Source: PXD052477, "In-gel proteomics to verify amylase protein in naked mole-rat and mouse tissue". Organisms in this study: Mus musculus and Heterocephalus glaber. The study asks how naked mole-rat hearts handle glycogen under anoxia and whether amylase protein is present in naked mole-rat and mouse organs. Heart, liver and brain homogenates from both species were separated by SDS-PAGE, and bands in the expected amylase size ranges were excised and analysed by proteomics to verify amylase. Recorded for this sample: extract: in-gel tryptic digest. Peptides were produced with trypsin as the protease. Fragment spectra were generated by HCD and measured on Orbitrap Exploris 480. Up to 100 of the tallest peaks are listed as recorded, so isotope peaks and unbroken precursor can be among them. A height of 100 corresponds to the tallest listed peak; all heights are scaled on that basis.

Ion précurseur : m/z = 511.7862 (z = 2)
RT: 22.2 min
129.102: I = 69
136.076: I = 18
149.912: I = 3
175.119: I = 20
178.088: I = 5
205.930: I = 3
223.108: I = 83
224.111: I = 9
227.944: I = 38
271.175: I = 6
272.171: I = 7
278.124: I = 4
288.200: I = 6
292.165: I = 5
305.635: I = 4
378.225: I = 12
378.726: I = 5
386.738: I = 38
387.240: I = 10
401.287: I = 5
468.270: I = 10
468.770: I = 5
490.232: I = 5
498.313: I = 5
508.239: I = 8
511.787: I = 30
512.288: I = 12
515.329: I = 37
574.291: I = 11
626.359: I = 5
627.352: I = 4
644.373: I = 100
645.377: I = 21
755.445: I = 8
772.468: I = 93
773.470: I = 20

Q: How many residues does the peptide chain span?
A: Length: 8 residues.

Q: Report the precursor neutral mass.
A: Mass (neutral) 1021.558 Da, computed as (m/z − 1.00728) × 2.

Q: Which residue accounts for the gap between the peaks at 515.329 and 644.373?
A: The gap comes to 129.044. The residue that fits is glutamate (E), residue mass 129.043.

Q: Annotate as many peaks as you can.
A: 136.08 is Imm-Y, 175.12 is y1, 223.11 is a2, 224.11 is a2+i, 271.18 is y2-17, 288.20 is y2, 292.17 is int YK, 378.23 is y6-17^2, 378.73 is y6-17^2+i, 386.74 is y6^2, 387.24 is y6^2+i, 401.29 is y3, 468.27 is y7^2, 468.77 is y7^2+i, 490.23 is b4-18, 508.24 is b4, 511.79 is precursor^2, 512.29 is precursor^2+i, 515.33 is y4, 626.36 is y5-18, 627.35 is y5-17, 644.37 is y5, 645.38 is y5+i, 755.45 is y6-17, 772.47 is y6, 773.47 is y6+i

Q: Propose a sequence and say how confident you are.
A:
  SYKENILR - very strong

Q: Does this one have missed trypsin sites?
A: 1 left uncut: after K3.

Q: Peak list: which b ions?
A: b4.

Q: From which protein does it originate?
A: glucuronosyltransferase (LOC101707823, A0AAX6QPJ7, Heterocephalus glaber), residues 438 to 445; the same sequence is also encoded elsewhere (other genes: 1).